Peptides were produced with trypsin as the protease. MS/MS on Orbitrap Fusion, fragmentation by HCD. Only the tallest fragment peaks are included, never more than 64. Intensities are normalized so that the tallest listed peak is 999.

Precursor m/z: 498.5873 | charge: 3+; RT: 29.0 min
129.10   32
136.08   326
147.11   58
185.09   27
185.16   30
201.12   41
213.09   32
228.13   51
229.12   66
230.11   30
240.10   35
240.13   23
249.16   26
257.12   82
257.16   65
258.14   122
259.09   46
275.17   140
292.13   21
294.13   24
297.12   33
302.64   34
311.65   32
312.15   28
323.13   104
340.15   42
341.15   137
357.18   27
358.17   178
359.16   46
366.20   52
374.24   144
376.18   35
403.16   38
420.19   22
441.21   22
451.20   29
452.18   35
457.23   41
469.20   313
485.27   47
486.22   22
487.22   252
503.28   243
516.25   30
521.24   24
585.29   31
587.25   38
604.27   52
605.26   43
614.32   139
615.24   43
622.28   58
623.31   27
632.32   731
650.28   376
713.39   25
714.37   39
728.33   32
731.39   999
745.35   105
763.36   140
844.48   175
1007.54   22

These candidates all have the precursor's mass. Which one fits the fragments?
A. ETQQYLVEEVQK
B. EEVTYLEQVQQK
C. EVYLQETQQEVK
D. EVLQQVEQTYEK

Candidate A. Matched b and y ions stand at 12 for A, 4 for B, 3 for C and 2 for D.

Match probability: 99%
Peak labels:
y6 731.39
y5 632.32
b5 650.28
imm(Y) 136.08
b4-H2O 469.20
b4 487.22
y4 503.28
y7 844.48
y3 374.24
b6 763.36
y2 275.17
y5-H2O 614.32
b3-H2O 341.15
y2-NH3 258.14
b6-H2O 745.35
internal QQ 257.12
internal VE 229.12
y2-H2O 257.16
a5 622.28
y1 147.11
y6++ 366.20
internal VQ 228.13
y4-H2O 485.27
internal EE 259.09
internal VE-CO 201.12
internal VEEV 457.23
y6-NH3 714.37
y1-H2O 129.10
b2-H2O 213.09
internal TQ 230.11
internal EVQ 357.18
y6-H2O 713.39
internal TQQY 521.24
internal EEVQ 486.22
internal QQY 420.19
y8 1007.54
internal QY 292.13